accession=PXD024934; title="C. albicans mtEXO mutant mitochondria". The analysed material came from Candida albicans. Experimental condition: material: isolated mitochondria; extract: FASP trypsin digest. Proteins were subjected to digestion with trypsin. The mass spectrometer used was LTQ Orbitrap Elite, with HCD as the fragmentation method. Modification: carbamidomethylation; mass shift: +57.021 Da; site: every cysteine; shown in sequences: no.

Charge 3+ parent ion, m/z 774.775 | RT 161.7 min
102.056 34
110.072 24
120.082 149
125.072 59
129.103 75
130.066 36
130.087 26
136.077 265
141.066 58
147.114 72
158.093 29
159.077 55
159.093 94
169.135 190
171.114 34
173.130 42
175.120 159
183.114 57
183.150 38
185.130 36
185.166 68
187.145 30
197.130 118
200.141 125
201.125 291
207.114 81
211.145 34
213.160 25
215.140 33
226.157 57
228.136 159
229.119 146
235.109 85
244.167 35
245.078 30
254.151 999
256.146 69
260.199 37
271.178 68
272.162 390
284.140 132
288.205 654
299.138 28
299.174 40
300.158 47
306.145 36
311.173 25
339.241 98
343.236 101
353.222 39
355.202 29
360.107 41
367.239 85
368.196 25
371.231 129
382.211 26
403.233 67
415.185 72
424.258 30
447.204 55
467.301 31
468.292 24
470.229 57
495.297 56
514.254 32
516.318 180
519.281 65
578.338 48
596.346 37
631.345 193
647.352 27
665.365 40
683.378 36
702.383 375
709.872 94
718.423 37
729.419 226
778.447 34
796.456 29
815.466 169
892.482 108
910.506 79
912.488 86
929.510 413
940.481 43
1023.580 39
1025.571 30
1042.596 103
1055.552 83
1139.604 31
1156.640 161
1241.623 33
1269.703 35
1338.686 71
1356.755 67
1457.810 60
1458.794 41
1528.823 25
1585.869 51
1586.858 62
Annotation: y1 (175.12); y2 (288.21); y3 (403.23); y4 (516.32); y5 (631.35); y6 (702.38); y7 (815.47); y8 (929.51); y9 (1042.60); y10 (1156.64); y12 (1356.76); y13 (1457.81); y15 (1585.87); b2 (159.08); b3 (272.16); b4 (371.23); y1-17 (158.09); y2-17 (271.18); y8-17 (912.49); y9-17 (1025.57); y10-17 (1139.60); b2-18 (141.07); b3-18 (254.15); b4-18 (353.22); a3 (244.17); a4 (343.24); int VP-28 (169.14); int GL (171.11); int SL-28 (173.13); int SL-18 (183.11); int LA (185.13); int IV-28 (185.17); int TI-28 (187.15); int VP (197.13); int LN-28 (200.14); int SL (201.13); int IV (213.16); int TI (215.14); int LN (228.14); int DL (229.12); int NLA (299.17); int LAD (300.16); int PVGL (367.24); int ADLD (415.19); int PVGLG (424.26); int PVGLGA (495.30)
ID: GTIVPVGLGATSLNINLADLDLR (prob. 99%)
Mods: none | Monoisotopic mass: 2321.2955 Da | Explained intensity: 67% | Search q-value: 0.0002 | Taxon: Candida albicans | Residues whose order the peaks leave open: G1-T2, P5-L8, G9-A10, S12-L13